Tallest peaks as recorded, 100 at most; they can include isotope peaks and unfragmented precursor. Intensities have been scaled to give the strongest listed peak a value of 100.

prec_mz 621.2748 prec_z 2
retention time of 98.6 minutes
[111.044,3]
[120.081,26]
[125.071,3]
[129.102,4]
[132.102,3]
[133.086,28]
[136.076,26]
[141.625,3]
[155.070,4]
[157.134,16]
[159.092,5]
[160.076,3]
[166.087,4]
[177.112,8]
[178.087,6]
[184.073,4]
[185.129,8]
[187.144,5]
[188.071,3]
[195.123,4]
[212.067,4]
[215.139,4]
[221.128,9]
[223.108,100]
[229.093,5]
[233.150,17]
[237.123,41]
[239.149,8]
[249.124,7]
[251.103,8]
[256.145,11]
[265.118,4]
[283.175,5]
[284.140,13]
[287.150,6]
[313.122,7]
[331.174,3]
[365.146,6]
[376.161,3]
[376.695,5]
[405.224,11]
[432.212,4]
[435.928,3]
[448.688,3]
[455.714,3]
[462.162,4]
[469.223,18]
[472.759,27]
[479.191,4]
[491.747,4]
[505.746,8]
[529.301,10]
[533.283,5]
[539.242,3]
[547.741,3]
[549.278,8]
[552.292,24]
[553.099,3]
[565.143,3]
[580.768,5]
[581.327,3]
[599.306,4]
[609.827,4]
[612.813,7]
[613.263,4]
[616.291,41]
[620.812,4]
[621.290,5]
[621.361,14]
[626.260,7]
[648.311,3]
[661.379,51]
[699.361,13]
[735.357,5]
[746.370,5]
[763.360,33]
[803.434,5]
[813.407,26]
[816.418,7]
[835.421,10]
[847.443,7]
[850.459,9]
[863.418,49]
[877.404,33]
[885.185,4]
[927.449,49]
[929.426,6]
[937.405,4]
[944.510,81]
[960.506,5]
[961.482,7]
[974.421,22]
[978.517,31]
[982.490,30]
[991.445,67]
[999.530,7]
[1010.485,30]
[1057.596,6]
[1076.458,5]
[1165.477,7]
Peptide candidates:
#1 SYNNFFRM[+15.9949]F	near certain, 99%
Modified residues: oxidation on M8; Calculated monoisotopic mass: 1240.5335 Da; Mass error: +1.2 ppm; Share of listed intensity explained: 42%; Cleavages seen: 7 of 8
Identified fragments: imm(F) at 120.081, imm(Y) at 136.076, y1 at 166.087, a2 at 223.108, y2-CH4SO at 249.124, b2 at 251.103, y2 at 313.122, b3 at 365.146, int NNF at 376.161, y3-CH4SO at 405.224, b4-NH3 at 462.162, y3 at 469.223, b4 at 479.191, y4-CH4SO at 552.292, y4 at 616.291, b5 at 626.260, y5-CH4SO at 699.361, y5 at 763.360, y6-CH4SO at 813.407, y6 at 877.404, y7-CH4SO at 927.449, b7 at 929.426, y7-NH3 at 974.421, y7 at 991.445, b8 at 1076.458
Likely also present: TYQRWQFTL/2 at m/z 621.82, with y1 at 132.102, y2 at 233.150, b2 at 265.118, b4 at 549.278, b5 at 735.357, y6 at 850.459, b6 at 863.418, y7 at 978.517, b7 at 1010.485

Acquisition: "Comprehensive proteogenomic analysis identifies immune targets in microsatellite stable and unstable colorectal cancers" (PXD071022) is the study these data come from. Biological source: Homo sapiens. Digestion: none; peptides measured without protease treatment. Spectrometer: Orbitrap Ascend.